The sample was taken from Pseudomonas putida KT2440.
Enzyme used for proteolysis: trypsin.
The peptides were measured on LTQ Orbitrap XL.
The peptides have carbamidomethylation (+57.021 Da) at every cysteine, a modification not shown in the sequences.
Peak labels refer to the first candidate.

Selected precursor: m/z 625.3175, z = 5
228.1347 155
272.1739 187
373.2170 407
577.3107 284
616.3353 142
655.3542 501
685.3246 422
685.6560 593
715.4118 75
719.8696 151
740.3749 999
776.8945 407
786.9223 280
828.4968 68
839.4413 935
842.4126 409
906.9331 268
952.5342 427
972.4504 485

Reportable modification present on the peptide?
Nope.

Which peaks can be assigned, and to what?
b6 = 740.3749; b7 = 839.4413; y11(2+) = 655.3542; y16(2+) = 972.4504; b8 = 952.5342; y14(2+) = 842.4126; y3 = 373.2170; y13(2+) = 776.8945; b5 = 577.3107; y15(2+) = 906.9331; y2 = 272.1739; int VQ = 228.1347; y12(2+) = 719.8696; y5 = 616.3353; y6 = 715.4118; y7 = 828.4968

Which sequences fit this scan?
KFFPGYVLVQMEMNEGTWHLVKDTPR
Chance of being right: 99%

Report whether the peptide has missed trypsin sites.
2 missed: after K1 and K22.